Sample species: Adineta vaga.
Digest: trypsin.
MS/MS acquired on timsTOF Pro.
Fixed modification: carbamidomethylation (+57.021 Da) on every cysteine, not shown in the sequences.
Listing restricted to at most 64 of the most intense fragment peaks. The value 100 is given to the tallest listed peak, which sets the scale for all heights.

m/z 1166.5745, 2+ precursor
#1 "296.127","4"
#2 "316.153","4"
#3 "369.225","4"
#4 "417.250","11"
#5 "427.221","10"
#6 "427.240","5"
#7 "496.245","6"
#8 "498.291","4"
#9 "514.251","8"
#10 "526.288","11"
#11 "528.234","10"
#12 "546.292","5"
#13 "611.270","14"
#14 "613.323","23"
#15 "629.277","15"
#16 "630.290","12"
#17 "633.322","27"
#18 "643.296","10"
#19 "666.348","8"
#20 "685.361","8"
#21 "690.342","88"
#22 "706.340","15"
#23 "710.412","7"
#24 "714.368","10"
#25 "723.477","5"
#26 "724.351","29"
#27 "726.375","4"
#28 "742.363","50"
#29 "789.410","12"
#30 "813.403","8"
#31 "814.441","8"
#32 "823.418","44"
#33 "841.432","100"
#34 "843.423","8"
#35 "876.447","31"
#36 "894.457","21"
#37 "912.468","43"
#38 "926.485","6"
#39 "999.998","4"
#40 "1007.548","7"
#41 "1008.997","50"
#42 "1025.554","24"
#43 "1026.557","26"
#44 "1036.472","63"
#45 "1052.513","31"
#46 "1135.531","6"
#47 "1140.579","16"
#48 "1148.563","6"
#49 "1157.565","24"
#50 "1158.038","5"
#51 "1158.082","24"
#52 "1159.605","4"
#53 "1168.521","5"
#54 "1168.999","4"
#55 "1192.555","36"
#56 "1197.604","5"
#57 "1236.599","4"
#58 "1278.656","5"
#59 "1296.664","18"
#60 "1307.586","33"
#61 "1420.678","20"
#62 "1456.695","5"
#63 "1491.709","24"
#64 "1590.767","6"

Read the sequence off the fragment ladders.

With a charge of 2+, the precursor at m/z 1166.5745 amounts to 2331.134 Da as a neutral molecule.

y series, read from the C-terminus, beginning at water plus a proton (19.018):
y? 417.250: +398.232 = an open gap
y? 546.292: +129.042 = E
y? 633.322: +87.030 = S
y? 690.342: +57.020 = G
y? 789.410: +99.068 = V
y? 876.447: +87.037 = S
y? 1036.472: +160.025 = C(+57.02)
y? 1135.531: +99.059 = V
y? 1192.555: +57.024 = G
y? 1307.586: +115.031 = D
y? 1420.678: +113.092 = L/I
y? 1491.709: +71.031 = A
y? 1590.767: +99.058 = V
What remains between the final y ion and the whole peptide (MH+)? 741.37 = an open gap

b series from the N-terminal end, starting value H+ (1.007):
b? 316.153: +315.146 = an open gap
b? 528.234: +212.081 = a gap, perhaps D + P
b? 629.277: +101.043 = T
b? 742.363: +113.086 = L/I
b? 841.432: +99.069 = V
b? 912.468: +71.036 = A
b? 1025.554: +113.086 = L/I
b? 1140.579: +115.025 = D
b? 1197.604: +57.025 = G
b? 1296.664: +99.060 = V
b? 1456.695: +160.031 = C(+57.02)

The steps fix [315.146 Da][212.081 Da]TLVALDGVCSVGSE[398.232 Da], where a mass stands for residues that they leave open. Read L as L or I.

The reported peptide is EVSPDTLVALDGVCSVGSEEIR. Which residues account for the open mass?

315.146: EVS, 315.143 by calculation
212.081: PD, 212.080 by calculation
398.232: EIR, 398.228 by calculation
Its calculated mass is 2331.126 Da, and the precursor gives 2331.134.

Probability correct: 99%
Labelled peaks: b3 316.15, y3 417.25, internal PDTL 427.22, internal PDTLV 526.29, b5 528.23, y4 546.29, b6-H2O 611.27, b6 629.28, y5 633.32, y6 690.34, a7 714.37, b7-H2O 724.35, b7 742.36, y7 789.41, b8-H2O 823.42, b8 841.43, y16-H2O(2+) 843.42, y8 876.45, b9-H2O 894.46, b9 912.47, y19-H2O(2+) 1000.00, b10-H2O 1007.55, y19(2+) 1009.00, b10 1025.55, b10+i 1026.56, y9 1036.47, y20(2+) 1052.51, y10 1135.53, b11 1140.58, prec-H2O(2+) 1157.57, prec-NH3(2+) 1158.04, y11 1192.56, b12 1197.60, b13-H2O 1278.66, b13 1296.66, y12 1307.59, y13 1420.68, b14 1456.70, y14 1491.71, y15 1590.77